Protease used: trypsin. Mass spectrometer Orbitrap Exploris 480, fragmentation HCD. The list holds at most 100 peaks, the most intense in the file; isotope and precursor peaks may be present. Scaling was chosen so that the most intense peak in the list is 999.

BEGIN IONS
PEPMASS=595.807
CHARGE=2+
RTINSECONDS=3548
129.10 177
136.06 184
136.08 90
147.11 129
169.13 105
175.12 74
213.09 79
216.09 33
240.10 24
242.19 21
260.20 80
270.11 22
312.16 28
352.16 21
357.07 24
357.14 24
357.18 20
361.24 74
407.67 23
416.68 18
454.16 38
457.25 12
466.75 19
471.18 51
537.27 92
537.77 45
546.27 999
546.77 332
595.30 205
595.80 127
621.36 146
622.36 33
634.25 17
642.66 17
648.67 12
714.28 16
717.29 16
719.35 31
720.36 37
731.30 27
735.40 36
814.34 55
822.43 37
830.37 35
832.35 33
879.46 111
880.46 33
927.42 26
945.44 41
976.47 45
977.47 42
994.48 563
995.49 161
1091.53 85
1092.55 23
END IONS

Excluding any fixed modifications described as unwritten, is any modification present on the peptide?
Yes, specifically deamidation on N3.

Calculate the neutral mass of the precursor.
1189.599 Da, i.e. (m/z − 1.00728) × 2.

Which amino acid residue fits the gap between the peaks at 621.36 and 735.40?
The gap comes to 114.04. The residue that fits is asparagine (N), residue mass 114.04.

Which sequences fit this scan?
VPN[Deamidated]GSNPYTLK
Confidence: confident

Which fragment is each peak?
- 129.10: y1-H2O+
- 136.08: immonium Y
- 147.11: y1+
- 169.13: a2+
- 213.09: internal PN[Deamidated]
- 242.19: y2-H2O+
- 260.20: y2+
- 270.11: internal PN[Deamidated]G
- 312.16: b3+
- 357.14: internal PN[Deamidated]GS
- 361.24: y3+
- 471.18: internal PN[Deamidated]GSN
- 537.27: y10-H2O++
- 537.77: y10-H2O++ isotope
- 546.27: y10++
- 546.77: y10++ isotope
- 621.36: y5+
- 622.36: y5+ isotope
- 735.40: y6+
- 822.43: y7+
- 830.37: b8+
- 879.46: y8+
- 880.46: y8+ isotope
- 976.47: y9-H2O+
- 977.47: y9-H2O+ isotope
- 994.48: y9+
- 995.49: y9+ isotope
- 1091.53: y10+